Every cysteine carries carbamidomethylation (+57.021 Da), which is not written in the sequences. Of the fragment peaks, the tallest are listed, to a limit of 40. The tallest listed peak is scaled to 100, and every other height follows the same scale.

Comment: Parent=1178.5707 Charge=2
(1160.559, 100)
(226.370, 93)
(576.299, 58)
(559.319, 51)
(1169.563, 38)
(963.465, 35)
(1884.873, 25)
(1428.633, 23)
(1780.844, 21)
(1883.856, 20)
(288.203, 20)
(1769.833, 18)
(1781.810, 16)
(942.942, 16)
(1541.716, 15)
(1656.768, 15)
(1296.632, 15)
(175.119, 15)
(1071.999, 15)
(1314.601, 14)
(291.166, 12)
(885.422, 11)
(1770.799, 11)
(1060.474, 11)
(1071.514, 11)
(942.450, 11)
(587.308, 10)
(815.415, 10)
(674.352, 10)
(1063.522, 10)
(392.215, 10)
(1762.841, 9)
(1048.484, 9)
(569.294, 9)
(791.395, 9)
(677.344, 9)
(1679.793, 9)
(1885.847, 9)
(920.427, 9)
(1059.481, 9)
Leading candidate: TLTDGVLDINHEQENTPSTSGK, 0.99
Elemental formula: C97H158N28O40
Precursor error: +3.3 ppm
Bonds covered: 14 of 21
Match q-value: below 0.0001
From protein: Liprin-alpha-1 (PPFIA1, Q13136)
Residues: 215-236
Neutral mass: 2355.127 Da
Residues the ladder does not order: T1-L2, T3-D4, G5-V6, H11-E12, P17-S18, S20-K22
Peak labels:
291.17  y3
392.22  y4
569.29  b6-H2O
576.30  y6
587.31  b6
677.34  y7
791.40  y8
815.42  b8
885.42  y16(2+)
920.43  y9
963.47  y18(2+)
1048.48  y10
1071.51  y20(2+)
1169.56  p-H2O(2+)
1314.60  y12
1428.63  y13
1541.72  y14
1656.77  y15
1679.79  b15
1762.84  b16-H2O
1769.83  y16
1780.84  b16

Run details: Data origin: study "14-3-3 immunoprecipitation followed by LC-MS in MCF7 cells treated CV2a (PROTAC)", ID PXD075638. The sample is from Homo sapiens. Recorded for this sample: strain: MCF7; material: cells; extract: pan-14-3-3 immunoprecipitation. Proteins were digested with trypsin. Recorded with HCD fragmentation (instrument: Orbitrap Exploris 480).